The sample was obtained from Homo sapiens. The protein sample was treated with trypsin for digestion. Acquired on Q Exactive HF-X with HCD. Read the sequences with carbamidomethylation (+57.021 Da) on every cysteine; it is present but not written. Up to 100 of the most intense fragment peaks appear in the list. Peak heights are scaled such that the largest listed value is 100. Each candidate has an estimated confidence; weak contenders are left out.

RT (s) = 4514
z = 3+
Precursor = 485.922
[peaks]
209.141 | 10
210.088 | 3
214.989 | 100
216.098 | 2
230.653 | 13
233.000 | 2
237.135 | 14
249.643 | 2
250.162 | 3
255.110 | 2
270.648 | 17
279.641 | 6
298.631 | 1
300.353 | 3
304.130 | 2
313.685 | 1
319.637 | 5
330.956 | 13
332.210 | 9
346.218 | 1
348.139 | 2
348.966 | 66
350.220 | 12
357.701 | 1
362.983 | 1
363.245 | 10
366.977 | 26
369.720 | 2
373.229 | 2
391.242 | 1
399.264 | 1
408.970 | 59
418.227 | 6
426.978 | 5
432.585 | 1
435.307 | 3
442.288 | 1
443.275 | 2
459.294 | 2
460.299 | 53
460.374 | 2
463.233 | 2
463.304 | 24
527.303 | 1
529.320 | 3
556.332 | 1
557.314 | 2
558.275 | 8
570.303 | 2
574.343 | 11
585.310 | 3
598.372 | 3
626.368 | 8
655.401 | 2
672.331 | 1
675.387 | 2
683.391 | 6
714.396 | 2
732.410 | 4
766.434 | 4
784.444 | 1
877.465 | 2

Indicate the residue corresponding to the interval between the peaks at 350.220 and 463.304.
The gap is 113.084, which matches leucine or isoleucine (L/I), residue mass 113.084.

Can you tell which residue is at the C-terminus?
Arginine (R).

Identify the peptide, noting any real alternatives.
1. HVLLYGTNPLS[Phospho]R[Label:13C(6)] (high, 99%)

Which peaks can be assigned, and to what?
a2 at 209.141; y4-H3PO4++ at 230.653; b2 at 237.135; y2-H3PO4 at 250.162; y4++ at 279.641; b5++ at 313.685; b3-H2O at 332.210; y2 at 348.139; b3 at 350.220; y3-H3PO4 at 363.245; a4 at 435.307; y4-H3PO4 at 460.299; b4 at 463.304; y4 at 558.275; y5-H3PO4 at 574.343; a5 at 598.372; b5 at 626.368; y6-H3PO4 at 675.387; b6 at 683.391; y7-H3PO4 at 732.410; b7-H2O at 766.434; b7 at 784.444

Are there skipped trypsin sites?
No site was missed.